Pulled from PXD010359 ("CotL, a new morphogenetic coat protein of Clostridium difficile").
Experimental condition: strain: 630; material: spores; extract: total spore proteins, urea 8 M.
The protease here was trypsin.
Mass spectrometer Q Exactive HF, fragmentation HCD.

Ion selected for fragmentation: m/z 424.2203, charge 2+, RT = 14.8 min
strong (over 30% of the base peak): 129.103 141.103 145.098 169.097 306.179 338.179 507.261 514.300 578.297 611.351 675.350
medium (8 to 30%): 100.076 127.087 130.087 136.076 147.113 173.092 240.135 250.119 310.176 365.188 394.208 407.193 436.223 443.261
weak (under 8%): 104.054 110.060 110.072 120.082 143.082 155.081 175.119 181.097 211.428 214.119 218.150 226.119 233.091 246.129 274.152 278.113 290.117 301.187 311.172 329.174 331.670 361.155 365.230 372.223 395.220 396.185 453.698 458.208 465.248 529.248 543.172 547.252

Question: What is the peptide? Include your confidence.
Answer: ATPAAAM(ox)AK (confidence 0.99)

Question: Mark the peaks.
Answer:
- 147.113: y1
- 218.150: y2
- 365.188: y3
- 436.223: y4
- 507.261: y5
- 578.297: y6
- 675.350: y7
- 338.179: y7++
- 173.092: b2
- 129.103: y1-H2O
- 130.087: y1-NH3
- 301.187: y3-CH4SO
- 372.223: y4-CH4SO
- 443.261: y5-CH4SO
- 514.300: y6-CH4SO
- 611.351: y7-CH4SO
- 306.179: y7-CH4SO++
- 155.081: b2-H2O
- 394.208: b5-H2O
- 465.248: b6-H2O
- 145.098: a2
- 141.103: internal PA-CO
- 143.082: internal AA
- 169.097: internal PA
- 214.119: internal AAA
- 240.135: internal PAA
- 290.117: internal AAM(ox)
- 311.172: internal PAAA
- 361.155: internal AAAM(ox)
- 458.208: internal PAAAM(ox)
- 529.248: internal PAAAM(ox)A
- 104.054: Imm-M

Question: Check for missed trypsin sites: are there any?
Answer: It has none.

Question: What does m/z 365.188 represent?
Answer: Identity of m/z 365.188: y3 - the last 3 residues (MAK), charge 1+.

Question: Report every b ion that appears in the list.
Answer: b2.